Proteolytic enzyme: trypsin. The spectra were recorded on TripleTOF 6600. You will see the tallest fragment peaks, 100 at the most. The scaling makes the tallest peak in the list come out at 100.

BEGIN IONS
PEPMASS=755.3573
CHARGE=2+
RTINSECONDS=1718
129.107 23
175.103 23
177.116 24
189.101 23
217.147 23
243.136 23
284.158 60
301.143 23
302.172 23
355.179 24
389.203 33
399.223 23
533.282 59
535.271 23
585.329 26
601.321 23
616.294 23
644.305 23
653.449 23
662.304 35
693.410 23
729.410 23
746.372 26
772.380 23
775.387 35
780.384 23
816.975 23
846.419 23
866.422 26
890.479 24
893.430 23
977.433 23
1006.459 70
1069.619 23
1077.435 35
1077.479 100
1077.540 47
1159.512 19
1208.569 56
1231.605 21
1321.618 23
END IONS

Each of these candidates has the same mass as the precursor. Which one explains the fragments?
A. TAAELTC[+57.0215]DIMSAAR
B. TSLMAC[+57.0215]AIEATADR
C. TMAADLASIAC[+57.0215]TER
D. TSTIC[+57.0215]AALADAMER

B.

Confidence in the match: almost certain, 99%
Labelled peaks: 533.28 y5, 662.30 y6, 775.39 y7, 846.42 y8, 1006.46 y9, 1077.48 y10, 1208.57 y11, 1321.62 y12, 302.17 b3, 977.43 b9, 644.31 y6-H2O, 284.16 b3-H2O, 746.37 p-H2O++, 243.14 int. IE